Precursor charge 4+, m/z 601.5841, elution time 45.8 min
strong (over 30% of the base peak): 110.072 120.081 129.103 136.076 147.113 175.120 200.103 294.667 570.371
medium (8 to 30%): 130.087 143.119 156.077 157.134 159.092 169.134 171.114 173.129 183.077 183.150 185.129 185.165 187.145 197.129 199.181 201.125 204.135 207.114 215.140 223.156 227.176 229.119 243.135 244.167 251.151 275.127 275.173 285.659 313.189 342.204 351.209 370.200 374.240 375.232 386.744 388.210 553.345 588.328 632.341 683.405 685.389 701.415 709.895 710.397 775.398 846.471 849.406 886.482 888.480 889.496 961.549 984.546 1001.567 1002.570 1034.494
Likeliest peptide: HIHLSLVANPSHLEAVDPVVAGK
Match probability: 0.99
Mods: none; Calculated monoisotopic mass: 2402.3070 Da; Share of listed intensity explained: 56%; Neutral mass: 2402.307 Da; Order not shown by the fragments: H1-I2, L4-S5, V7-N9, P10-L13, E14-V16, D17-V19
What each peak is:
147.113	y1 +K
204.135	y2 +G
275.173	y3 +A
374.240	y4 +V
685.389	y7 +DPV
984.546	y10 +EAV
709.895	y14(2+)
251.151	b2 +HI
388.210	b3 +H
588.328	b5 +LS
294.667	b5(2+)
701.415	b6 +L
351.209	b6(2+)
710.397	b13(2+)
129.103	y1-18
130.087	y1-17
370.200	b3-18
285.659	b5-18(2+)
683.405	b6-18
342.204	b6-18(2+)
223.156	a2
143.119	internal-VA-28
169.134	internal-PV-28
171.114	internal-VA
173.129	internal-LS-28
197.129	internal-PV
201.125	internal-LS
215.140	internal-LE-28
243.135	internal-LE
110.072	imm H

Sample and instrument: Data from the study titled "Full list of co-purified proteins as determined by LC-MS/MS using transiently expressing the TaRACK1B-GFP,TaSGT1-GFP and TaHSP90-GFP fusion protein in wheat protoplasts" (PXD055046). In terms of species, the sample is from Triticum aestivum. Conditions of this sample: material: protoplasts; genotype: transient expression of TaSGT1-GFP; treatment: bait TaSGT1-GFP; time: 16 h after transfection; extract: immunoprecipitation eluate. Digestion was done with trypsin. Which fragmentation method? HCD.